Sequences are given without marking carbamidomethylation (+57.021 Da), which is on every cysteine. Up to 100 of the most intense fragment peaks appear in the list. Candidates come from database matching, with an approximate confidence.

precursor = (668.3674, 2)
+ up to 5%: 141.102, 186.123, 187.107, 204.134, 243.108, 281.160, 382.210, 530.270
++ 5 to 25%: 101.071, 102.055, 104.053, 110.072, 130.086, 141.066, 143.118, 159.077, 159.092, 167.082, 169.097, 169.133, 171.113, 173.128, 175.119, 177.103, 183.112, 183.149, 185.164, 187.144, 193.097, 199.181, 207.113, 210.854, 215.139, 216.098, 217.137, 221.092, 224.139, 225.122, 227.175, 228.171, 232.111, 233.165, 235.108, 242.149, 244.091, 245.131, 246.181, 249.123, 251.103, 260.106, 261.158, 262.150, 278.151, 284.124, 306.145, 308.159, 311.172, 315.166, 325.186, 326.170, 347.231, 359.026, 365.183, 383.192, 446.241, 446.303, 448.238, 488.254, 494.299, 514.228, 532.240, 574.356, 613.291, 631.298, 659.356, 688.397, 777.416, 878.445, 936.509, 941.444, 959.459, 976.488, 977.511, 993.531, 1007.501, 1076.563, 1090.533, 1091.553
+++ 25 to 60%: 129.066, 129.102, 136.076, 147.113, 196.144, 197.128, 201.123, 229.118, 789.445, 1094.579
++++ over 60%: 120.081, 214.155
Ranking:
1. QITGFTNGASIVK (99%)
Modified residues: none | Molecular formula: C59H98N16O19 | Theoretical neutral mass: 1334.7194 Da | Bonds covered: 9 of 12 | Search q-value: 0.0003
Fragment ions:
  214.155 a2
  120.081 imm F
  147.113 y1
  129.102 y1-H2O
  1094.579 y11
  789.445 y8
  130.086 y1-NH3
  246.181 y2
  101.071 a1
  242.149 b2
  993.531 y10
  383.192 b4-NH3
  326.170 b3-NH3
  574.356 y6
  224.139 b2-H2O
  688.397 y7
  446.303 y4
  959.459 b10-H2O
  1076.563 y11-H2O
  325.186 b3-H2O
  659.356 prec-H2O++
  225.122 b2-NH3
  936.509 y9
  1090.533 b11
  216.098 int GAS
  631.298 b6-NH3
  228.171 y2-H2O
  306.145 int TGF
  243.108 int NGA
  382.210 b4-H2O

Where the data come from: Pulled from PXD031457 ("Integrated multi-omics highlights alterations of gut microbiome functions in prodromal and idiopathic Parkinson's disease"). Conditions of this sample: organism: human gut metagenome; material: feces. The protease used was trypsin. Which instrument? Q Exactive HF.